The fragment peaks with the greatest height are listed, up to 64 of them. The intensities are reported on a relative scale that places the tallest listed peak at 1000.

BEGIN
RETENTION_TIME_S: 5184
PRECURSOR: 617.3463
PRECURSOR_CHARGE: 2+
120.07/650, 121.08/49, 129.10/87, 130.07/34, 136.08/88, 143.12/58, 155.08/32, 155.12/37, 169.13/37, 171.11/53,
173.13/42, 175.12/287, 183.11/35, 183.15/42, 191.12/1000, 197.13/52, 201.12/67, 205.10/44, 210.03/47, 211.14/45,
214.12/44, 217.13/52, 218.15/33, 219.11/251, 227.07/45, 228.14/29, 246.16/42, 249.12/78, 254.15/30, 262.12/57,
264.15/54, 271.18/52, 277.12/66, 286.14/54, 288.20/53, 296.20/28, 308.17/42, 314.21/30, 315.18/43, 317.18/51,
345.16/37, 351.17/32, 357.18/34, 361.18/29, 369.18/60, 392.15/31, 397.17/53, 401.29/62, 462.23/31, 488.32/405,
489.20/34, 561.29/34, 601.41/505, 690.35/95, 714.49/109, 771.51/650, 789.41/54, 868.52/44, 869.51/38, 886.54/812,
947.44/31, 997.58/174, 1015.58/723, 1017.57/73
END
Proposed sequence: AFEDGLLSLLR (99%)
PTMs: none | Mass error: +1.3 ppm | Precursor neutral mass: 1232.678 Da
Fragment ions: a2 at 191.12, y8 at 886.54, y9 at 1015.58, y7 at 771.51, y5 at 601.41, y4 at 488.32, y1 at 175.12, b2 at 219.11, y9-H2O at 997.58, y6 at 714.49, int(FE-CO) at 249.12, int(LS) at 201.12, int(FE) at 277.12, y3 at 401.29, int(GL-CO) at 143.12, int(DGL) at 286.14, y2 at 288.20, int(GL) at 171.11, y2-NH3 at 271.18, y8-H2O at 868.52, int(LS-CO) at 173.13, y8-NH3 at 869.51, int(LS-H2O) at 183.11, int(FED) at 392.15, int(LLS) at 314.21, int(LLS-H2O) at 296.20

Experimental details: Cleavage enzyme: trypsin. Instrument of acquisition: Q Exactive.